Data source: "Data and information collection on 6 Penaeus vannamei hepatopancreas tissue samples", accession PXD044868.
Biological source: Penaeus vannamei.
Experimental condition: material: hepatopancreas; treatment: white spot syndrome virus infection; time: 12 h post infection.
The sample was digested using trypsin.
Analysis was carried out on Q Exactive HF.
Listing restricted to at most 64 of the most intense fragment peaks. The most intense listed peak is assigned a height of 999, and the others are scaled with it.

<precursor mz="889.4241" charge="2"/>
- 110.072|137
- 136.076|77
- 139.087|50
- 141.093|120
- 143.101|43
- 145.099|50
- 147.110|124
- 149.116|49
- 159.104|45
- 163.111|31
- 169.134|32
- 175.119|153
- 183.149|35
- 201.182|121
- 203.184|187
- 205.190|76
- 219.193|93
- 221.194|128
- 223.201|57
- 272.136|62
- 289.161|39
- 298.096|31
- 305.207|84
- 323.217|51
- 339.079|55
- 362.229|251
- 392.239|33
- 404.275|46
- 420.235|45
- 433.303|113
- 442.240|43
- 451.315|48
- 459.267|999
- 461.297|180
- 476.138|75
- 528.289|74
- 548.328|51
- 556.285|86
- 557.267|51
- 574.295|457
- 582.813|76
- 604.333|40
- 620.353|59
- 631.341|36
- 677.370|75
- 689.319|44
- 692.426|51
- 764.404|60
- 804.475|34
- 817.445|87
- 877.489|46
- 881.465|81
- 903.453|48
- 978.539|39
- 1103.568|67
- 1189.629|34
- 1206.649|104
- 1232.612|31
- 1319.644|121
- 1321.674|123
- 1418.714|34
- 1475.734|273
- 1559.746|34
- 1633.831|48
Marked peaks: [(339.079, "y2"), (476.138, "y3"), (392.239, "b1"), (620.353, "b3"), (804.475, "b5"), (1189.629, "b8"), (110.072, "imm(H)")]
Plausible peptides:
#1 (itraq8)-SLDLAQQELHC(cam)C(cam), probability 45%
#2 another sequence or form, probability 55%
Observed mass: 1776.834 Da